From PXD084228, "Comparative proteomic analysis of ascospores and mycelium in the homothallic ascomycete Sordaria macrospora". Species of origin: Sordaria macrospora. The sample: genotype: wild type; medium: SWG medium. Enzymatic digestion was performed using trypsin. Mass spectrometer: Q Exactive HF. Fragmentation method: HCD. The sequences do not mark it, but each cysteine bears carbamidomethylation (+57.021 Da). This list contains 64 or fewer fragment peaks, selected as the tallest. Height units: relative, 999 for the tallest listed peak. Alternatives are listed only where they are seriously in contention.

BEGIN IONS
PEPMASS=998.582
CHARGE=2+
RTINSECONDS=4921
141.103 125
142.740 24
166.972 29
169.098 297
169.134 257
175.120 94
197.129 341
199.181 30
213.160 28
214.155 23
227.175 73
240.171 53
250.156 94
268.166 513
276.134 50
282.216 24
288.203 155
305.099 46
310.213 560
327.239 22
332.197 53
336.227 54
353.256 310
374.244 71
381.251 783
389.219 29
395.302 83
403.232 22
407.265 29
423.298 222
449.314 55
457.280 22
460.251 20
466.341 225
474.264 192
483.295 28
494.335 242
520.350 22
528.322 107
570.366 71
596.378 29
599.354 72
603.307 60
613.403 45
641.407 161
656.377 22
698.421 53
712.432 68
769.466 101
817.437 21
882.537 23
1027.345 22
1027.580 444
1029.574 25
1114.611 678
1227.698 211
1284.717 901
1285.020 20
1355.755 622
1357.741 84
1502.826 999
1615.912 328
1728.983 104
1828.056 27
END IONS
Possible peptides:
1. APVLIFAGISPITIEGELR, 0.99
Modifications: none
Elemental formula: C93H154N22O26
Calculated monoisotopic mass: 1995.1405 Da
Matched intensity: 91%
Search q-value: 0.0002
Organism: Sordaria macrospora
Residues the ladder does not order: A1-P2, P11-I12, T13-I14, G16-E17
Ions assigned:
* 141.103 = a2+
* 169.098 = b2+
* 169.134 = internal PV-CO
* 175.120 = y1+
* 197.129 = internal PV
* 199.181 = internal LI-CO
* 213.160 = internal VL
* 227.175 = internal LI
* 240.171 = a3+
* 250.156 = b3-H2O+
* 268.166 = b3+
* 276.134 = internal FAG
* 288.203 = y2+
* 310.213 = internal PVL
* 332.197 = internal IFA
* 353.256 = a4+
* 374.244 = internal LIF
* 381.251 = b4+
* 389.219 = internal IFAG
* 423.298 = internal PVLI
* 466.341 = a5+
* 474.264 = y4+
* 494.335 = b5+
* 570.366 = internal PVLIF
* 603.307 = y5+
* 641.407 = b6+
* 712.432 = b7+
* 769.466 = b8+
* 817.437 = y7+
* 882.537 = b9+
* 1027.580 = y9+
* 1114.611 = y10+
* 1227.698 = y11+
* 1284.717 = y12+
* 1355.755 = y13+
* 1502.826 = y14+
* 1615.912 = y15+
* 1728.983 = y16+
* 1828.056 = y17+